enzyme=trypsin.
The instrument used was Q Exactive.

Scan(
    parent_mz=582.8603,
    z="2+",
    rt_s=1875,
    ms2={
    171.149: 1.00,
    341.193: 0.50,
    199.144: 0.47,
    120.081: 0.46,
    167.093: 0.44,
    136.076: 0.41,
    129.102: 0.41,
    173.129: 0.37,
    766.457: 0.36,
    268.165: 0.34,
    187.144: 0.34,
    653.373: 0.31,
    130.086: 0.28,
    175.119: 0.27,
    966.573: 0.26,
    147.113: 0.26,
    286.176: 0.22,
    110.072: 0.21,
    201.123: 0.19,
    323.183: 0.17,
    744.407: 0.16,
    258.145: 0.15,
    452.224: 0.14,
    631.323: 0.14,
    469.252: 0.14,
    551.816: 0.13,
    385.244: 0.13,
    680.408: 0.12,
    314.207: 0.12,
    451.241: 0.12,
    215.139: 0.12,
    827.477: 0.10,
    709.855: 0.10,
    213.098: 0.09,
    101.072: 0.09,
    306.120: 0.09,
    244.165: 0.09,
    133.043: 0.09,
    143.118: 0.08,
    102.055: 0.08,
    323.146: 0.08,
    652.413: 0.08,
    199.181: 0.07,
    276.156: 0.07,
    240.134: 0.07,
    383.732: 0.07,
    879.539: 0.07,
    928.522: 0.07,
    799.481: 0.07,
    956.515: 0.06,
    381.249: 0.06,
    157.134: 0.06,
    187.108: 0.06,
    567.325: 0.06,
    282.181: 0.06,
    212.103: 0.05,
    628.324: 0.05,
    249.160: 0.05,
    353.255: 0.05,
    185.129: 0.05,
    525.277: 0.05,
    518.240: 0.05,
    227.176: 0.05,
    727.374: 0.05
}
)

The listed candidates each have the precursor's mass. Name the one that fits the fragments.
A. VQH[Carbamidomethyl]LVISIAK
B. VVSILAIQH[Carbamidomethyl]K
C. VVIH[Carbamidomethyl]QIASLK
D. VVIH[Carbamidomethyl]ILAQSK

Choice B (VVSILAIQH[Carbamidomethyl]K).

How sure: 90%
Peak labels: a2 (171.15) | y2 (341.19) | b2 (199.14) | y1-H2O (129.10) | internal SI-CO (173.13) | y6 (766.46) | b3-H2O (268.17) | y5 (653.37) | y1-NH3 (130.09) | y8 (966.57) | y1 (147.11) | b3 (286.18) | immonium H (110.07) | internal SI (201.12) | y2-H2O (323.18) | y3-NH3 (452.22) | y3 (469.25) | internal SILA (385.24) | internal SIL (314.21) | y3-H2O (451.24) | immonium Q (101.07) | internal QH[Carbamidomethyl] (323.15) | internal IL-CO (199.18) | y6^2+ (383.73) | y7 (879.54) | b4-H2O (381.25) | internal LA-CO (157.13) | internal VS (187.11) | internal LA (185.13) | internal IL (227.18)